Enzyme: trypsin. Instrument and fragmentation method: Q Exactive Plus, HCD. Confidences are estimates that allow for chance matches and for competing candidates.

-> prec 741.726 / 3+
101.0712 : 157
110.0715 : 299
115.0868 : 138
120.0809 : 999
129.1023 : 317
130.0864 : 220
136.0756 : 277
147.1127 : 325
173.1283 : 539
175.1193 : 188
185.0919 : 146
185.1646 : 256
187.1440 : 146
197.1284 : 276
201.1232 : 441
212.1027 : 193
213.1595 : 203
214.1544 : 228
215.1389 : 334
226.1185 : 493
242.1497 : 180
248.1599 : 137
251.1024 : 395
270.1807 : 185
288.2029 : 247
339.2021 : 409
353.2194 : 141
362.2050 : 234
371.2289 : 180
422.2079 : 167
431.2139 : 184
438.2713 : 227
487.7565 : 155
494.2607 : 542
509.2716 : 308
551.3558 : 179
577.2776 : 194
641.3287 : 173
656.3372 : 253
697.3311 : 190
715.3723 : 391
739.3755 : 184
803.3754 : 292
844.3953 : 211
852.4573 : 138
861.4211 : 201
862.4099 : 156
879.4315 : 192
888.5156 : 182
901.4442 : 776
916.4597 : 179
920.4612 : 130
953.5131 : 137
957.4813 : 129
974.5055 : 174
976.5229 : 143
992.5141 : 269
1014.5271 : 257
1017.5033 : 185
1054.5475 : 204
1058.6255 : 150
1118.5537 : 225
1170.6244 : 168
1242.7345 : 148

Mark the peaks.
101.0712 (a1), 110.0715 (immonium H), 120.0809 (immonium F), 129.1023 (y1-H2O), 130.0864 (y1-NH3), 147.1127 (y1), 214.1544 (a2), 242.1497 (b2), 248.1599 (y2), 362.2050 (y3), 431.2139 (b9-H2O^2+), 487.7565 (b10-H2O^2+), 509.2716 (y4), 577.2776 (b6-NH3), 656.3372 (y5), 739.3755 (y6-CH4SO), 803.3754 (y6), 852.4573 (y7-CH4SO), 861.4211 (b9-H2O), 862.4099 (b9-NH3), 879.4315 (b9), 916.4597 (y7), 953.5131 (y8-CH4SO), 974.5055 (b10-H2O), 992.5141 (b10), 1017.5033 (y8), 1118.5537 (y9)

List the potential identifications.
QLGAHSPSTLLTTLM(ox)FFNTK - 90%

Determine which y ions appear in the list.
y1, y2, y3, y4, y5, y6, y7, y8 and y9.